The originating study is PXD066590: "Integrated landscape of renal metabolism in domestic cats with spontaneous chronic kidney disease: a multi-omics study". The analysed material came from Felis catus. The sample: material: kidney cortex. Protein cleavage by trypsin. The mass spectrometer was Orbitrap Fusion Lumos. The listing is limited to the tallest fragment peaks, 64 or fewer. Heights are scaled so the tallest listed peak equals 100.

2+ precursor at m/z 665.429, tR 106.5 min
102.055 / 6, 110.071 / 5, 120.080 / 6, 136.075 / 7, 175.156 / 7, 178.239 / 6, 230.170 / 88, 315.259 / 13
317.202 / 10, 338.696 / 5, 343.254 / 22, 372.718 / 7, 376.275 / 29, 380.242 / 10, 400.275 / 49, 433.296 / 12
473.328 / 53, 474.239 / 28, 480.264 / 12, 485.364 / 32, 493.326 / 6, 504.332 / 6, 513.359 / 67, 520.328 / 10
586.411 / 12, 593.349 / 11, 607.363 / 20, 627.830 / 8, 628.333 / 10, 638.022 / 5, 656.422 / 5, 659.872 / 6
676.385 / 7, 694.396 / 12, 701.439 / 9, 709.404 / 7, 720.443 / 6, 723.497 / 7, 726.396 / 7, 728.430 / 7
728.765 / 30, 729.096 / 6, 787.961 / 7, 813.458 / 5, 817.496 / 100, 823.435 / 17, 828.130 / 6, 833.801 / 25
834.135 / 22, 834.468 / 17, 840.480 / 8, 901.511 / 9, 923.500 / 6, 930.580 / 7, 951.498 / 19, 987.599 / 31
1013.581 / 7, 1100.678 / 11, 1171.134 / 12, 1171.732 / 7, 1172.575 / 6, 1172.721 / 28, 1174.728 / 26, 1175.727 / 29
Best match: (tmt)-LGLPLSSGK(tmt) (prob. 99%)
Formula: C55[13C]8H110N12[15N]2O16 | Calculated monoisotopic mass: 1328.8433 Da | Share of listed intensity explained: 46% | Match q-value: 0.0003 | Order not shown by the fragments: none
Fragment matches: y1 376.275, y2 433.296, y3 520.328, y4 607.363, y5 720.443, y6 817.496, y7 930.580, y8 987.599, b1 343.254, b2 400.275, b3 513.359, b5 723.497, a1 315.259, a3 485.364, p-H2O++ 656.422, tag ion 230.170